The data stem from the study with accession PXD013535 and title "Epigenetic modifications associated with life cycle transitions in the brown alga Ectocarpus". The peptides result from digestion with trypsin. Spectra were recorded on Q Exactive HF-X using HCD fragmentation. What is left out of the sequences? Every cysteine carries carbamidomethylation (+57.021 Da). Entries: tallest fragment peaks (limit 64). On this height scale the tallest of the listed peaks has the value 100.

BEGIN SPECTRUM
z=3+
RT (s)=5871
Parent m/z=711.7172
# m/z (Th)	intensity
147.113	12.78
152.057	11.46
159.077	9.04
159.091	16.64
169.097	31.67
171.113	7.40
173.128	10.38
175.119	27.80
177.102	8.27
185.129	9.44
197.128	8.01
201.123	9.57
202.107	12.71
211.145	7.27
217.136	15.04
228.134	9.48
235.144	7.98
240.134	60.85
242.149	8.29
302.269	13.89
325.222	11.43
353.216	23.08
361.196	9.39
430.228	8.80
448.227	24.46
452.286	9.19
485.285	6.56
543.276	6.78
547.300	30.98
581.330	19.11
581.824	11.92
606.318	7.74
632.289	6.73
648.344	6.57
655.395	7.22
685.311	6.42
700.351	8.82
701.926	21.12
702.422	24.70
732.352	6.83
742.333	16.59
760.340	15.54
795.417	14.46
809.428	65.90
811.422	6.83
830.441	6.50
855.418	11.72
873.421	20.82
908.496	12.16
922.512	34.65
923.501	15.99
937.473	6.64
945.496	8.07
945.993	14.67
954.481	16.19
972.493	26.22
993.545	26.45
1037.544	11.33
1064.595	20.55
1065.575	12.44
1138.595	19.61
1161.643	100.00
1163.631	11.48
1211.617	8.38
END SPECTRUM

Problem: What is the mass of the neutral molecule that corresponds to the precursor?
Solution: By the relation M = (m/z − 1.00728) × 3, M is 2132.130 Da.

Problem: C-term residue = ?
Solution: That is arginine (R).

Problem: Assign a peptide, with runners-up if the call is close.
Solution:
#1 AASSLSDAGLVPAALVYVSWR, firm, 99%

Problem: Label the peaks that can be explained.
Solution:
1161.643,y10
809.428,y6
240.134,int PAA
922.512,y7
169.097,int PA
547.300,y4
175.119,y1
993.545,y8
972.493,b11
448.227,y3
353.216,int PAAL
873.421,b10
1064.595,y9
581.330,y10^2
159.091,imm W
742.333,b9-H2O
954.481,b11-H2O
760.340,b9
855.418,b10-H2O
173.128,int SL-CO
201.123,int SL
185.129,int AL
361.196,y2
452.286,int PAALV
159.077,int AS
430.228,b5
1211.617,b14
242.149,int AGL
197.128,int VP
171.113,int GL
732.352,a9
632.289,b7
685.311,b8-H2O